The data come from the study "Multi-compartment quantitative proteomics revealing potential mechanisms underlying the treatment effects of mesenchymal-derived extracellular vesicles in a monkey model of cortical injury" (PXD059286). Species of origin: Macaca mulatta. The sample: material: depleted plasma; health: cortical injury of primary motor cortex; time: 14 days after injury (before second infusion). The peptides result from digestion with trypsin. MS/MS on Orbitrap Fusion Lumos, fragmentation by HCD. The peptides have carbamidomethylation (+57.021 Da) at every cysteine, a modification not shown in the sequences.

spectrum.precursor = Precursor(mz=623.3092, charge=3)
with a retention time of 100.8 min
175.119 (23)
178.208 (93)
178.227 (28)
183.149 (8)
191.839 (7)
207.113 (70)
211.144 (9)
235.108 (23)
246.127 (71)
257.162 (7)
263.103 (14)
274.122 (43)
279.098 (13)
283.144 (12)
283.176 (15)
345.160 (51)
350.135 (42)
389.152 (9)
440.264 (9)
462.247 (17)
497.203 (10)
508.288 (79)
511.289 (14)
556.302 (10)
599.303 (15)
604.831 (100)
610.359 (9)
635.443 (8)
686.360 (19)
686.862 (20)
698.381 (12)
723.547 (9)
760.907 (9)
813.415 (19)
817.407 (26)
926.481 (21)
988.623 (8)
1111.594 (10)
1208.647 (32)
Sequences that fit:
- AYDFYPGKIDVHWTR (confident)
Measured neutral mass: 1866.906 Da
Peptide ends: one end was not made by the enzyme
Order not fixed by the main ion series: A1-Y2, G7-K8, I9-D10, W13-T14
Assigned peaks: 175.12 is y1; 207.11 is a2; 235.11 is b2; 263.10 is int DF; 279.10 is int YD; 283.18 is int PGK; 350.14 is b3; 462.25 is y3; 497.20 is b4; 511.29 is int PGKID; 556.30 is y9++; 599.30 is y4; 604.83 is y10++; 610.36 is int PGKIDV; 686.36 is y11++; 686.86 is y11++ M+1; 698.38 is y5; 817.41 is y13++; 926.48 is y7; 1111.59 is y9; 1208.65 is y10